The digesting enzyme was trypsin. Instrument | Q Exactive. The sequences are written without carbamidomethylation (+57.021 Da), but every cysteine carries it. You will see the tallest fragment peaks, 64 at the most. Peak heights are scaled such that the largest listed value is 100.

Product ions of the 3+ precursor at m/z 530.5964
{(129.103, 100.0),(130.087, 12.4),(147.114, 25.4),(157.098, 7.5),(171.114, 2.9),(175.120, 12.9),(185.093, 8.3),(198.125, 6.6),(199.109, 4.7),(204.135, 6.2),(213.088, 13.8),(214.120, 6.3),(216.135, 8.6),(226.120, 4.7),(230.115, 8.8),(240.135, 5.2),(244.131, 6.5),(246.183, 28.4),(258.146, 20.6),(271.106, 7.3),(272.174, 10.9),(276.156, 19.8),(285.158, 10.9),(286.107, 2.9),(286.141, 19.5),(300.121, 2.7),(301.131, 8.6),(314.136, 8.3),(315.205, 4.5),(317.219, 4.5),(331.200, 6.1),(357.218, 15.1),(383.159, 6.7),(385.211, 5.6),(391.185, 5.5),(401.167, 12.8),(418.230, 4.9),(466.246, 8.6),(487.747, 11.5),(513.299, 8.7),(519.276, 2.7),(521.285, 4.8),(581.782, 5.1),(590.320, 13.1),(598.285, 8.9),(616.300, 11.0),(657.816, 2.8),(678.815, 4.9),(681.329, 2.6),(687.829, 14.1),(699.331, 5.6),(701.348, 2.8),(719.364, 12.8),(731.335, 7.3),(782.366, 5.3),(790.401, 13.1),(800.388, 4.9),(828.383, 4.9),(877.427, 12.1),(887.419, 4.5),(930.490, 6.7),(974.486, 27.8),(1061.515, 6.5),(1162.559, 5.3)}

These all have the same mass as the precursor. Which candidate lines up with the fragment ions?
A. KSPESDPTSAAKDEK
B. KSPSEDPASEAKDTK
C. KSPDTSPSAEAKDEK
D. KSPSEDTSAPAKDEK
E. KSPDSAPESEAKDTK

C.

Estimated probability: 99%
Fragment matches: 147.114 y1 | 276.156 y2 | 391.185 y3 | 519.276 y4 | 590.320 y5 | 719.364 y6 | 790.401 y7 | 877.427 y8 | 974.486 y9 | 487.747 y9^2+ | 1061.515 y10 | 1162.559 y11 | 581.782 y11^2+ | 687.829 y13^2+ | 731.335 y14^2+ | 216.135 b2 | 157.098 b3^2+ | 616.300 b6 | 800.388 b8 | 657.816 b13^2+ | 129.103 y1-H2O | 130.087 y1-NH3 | 258.146 y2-H2O | 701.348 y6-H2O | 678.815 y13-H2O^2+ | 198.125 b2-H2O | 199.109 b2-NH3 | 598.285 b6-H2O | 782.366 b8-H2O | 185.093 internal SP | 213.088 internal PD | 244.131 internal KD | 286.141 internal TSP | 300.121 internal SPD | 314.136 internal PDT | 401.167 internal SPDT